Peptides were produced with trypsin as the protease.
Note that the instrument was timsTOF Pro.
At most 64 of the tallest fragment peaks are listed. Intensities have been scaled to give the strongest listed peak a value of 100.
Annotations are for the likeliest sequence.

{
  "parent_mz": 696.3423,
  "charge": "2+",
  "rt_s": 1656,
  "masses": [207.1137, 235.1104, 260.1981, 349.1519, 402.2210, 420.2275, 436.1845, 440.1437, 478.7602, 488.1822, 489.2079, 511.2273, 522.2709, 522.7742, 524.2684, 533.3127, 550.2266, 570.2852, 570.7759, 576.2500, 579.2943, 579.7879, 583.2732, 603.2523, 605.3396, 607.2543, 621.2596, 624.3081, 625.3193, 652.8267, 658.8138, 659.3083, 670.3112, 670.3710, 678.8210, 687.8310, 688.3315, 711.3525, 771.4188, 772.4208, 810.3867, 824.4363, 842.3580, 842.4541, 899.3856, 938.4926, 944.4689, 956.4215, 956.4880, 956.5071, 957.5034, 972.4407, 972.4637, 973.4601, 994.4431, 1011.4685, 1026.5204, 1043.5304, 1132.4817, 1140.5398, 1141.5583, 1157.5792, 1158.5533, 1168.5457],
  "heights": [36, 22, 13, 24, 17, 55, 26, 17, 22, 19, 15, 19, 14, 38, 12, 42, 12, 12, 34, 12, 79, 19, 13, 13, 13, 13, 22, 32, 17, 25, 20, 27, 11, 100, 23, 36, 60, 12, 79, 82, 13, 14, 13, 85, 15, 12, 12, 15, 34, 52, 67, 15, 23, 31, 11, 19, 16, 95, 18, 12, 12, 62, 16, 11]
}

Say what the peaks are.
a2 = 207.1137 | b2 = 235.1104 | y2 = 260.1981 | b3 = 349.1519 | y3-18 = 402.2210 | y3 = 420.2275 | b4 = 436.1845 | y8(2+) = 478.7602 | y9(2+) = 522.2709 | int HLC[Carbamidomethyl]L = 524.2684 | y4 = 533.3127 | b5 = 550.2266 | y10-18(2+) = 570.2852 | y10-17(2+) = 570.7759 | y10(2+) = 579.2943 | b6-18 = 603.2523 | b6 = 621.2596 | y11(2+) = 652.8267 | y5 = 670.3710 | p-17(2+) = 687.8310 | y6 = 771.4188 | y7-18 = 824.4363 | b8-17 = 842.3580 | y7 = 842.4541 | y8-18 = 938.4926 | y8 = 956.5071 | b9 = 972.4637 | y9-17 = 1026.5204 | y9 = 1043.5304 | b10 = 1132.4817 | y10-17 = 1140.5398 | y10 = 1157.5792

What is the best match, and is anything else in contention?
* SFNSNATHLC[Carbamidomethyl]LK: confident

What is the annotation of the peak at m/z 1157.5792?
Assignment for m/z 1157.5792: y10, i.e. the last 10 residues (NSNATHLCLK), charge 1+.

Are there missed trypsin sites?
No site was missed.